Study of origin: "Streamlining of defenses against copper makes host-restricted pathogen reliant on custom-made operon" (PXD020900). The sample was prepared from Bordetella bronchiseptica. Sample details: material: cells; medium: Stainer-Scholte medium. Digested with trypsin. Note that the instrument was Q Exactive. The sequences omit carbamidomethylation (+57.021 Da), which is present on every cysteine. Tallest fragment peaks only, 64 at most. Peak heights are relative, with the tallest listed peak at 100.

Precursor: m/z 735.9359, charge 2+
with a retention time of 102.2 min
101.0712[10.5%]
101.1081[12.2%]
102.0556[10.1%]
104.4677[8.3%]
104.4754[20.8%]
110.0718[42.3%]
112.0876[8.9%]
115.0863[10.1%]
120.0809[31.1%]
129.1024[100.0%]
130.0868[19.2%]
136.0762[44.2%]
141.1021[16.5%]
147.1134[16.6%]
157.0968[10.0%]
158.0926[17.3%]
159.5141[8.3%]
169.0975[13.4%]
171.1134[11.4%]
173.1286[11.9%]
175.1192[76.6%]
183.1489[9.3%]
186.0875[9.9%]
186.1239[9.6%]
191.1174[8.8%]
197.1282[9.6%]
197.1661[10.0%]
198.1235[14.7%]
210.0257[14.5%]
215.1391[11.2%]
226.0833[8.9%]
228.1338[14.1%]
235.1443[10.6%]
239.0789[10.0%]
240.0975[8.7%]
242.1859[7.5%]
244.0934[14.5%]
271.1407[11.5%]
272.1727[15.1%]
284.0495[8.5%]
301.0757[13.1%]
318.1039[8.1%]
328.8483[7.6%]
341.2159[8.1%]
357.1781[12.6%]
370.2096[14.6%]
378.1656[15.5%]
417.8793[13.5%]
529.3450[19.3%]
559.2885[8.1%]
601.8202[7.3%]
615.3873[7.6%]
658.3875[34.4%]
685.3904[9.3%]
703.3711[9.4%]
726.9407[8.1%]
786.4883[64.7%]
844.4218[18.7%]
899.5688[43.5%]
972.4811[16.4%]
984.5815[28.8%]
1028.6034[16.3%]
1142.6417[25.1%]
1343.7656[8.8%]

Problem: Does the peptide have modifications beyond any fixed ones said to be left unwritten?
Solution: No modification to report.

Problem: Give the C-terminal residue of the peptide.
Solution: That is arginine (R).

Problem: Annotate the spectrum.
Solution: 175.1192 = y1+ +R; 529.3450 = y5+; 658.3875 = y6+ +E; 786.4883 = y7+ +K; 899.5688 = y8+ +I; 1028.6034 = y9+ +E; 1142.6417 = y10+ +N; 685.3904 = b6+; 158.0926 = y1-NH3+; 198.1235 = b2-H2O+; 101.1081 = a1+; 726.9407 = precursor-H2O++; 357.1781 = int LNE; 102.0556 = imm(E); 112.0876 = imm(R-NH3)

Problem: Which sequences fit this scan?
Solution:
  KSLNEIKEVLAAR: 0.99

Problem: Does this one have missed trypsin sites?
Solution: 2 left uncut: after K1 and K7.

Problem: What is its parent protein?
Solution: DNA-directed RNA polymerase subunit alpha (rpoA, P0A4E6), residues 297 to 309.

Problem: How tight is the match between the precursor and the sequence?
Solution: The mass error is +0.5 ppm, as the calculated m/z is 735.9356.